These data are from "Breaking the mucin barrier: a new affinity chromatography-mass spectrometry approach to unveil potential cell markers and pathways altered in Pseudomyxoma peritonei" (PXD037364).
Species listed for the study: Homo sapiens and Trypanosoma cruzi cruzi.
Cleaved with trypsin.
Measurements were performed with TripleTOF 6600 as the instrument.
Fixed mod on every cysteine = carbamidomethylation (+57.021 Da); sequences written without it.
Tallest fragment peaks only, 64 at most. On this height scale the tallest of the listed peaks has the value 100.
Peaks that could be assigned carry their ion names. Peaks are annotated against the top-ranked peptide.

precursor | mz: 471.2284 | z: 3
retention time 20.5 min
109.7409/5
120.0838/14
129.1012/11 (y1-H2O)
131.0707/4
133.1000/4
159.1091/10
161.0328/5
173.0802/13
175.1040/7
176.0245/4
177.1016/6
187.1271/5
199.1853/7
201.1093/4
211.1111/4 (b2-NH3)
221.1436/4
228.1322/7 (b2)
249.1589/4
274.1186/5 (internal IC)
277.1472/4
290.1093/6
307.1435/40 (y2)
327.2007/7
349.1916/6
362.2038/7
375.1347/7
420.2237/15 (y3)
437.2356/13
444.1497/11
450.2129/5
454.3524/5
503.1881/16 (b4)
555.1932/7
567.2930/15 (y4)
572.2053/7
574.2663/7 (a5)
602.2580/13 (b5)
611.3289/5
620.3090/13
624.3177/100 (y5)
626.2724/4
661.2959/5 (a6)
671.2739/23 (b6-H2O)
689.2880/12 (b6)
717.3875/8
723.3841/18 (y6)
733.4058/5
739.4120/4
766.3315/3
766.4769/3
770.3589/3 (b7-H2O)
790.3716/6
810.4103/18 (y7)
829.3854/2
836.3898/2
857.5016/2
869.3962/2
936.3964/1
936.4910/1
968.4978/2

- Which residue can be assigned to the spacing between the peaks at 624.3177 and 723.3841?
  The two peaks differ by 99.0664; this matches valine (V), residue mass 99.0684.

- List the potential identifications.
    VQCDVSVGFICK 0.99

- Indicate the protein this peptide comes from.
  Mucin-2 (MUC2, Q02817, Homo sapiens), residues 1355 to 1366.

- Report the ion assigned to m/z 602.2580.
  The annotation at m/z 602.2580 is b5, which stands for the first 5 residues (VQCDV), charge 1+.

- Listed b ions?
  b2, b4, b5 and b6.

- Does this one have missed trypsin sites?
  There are none.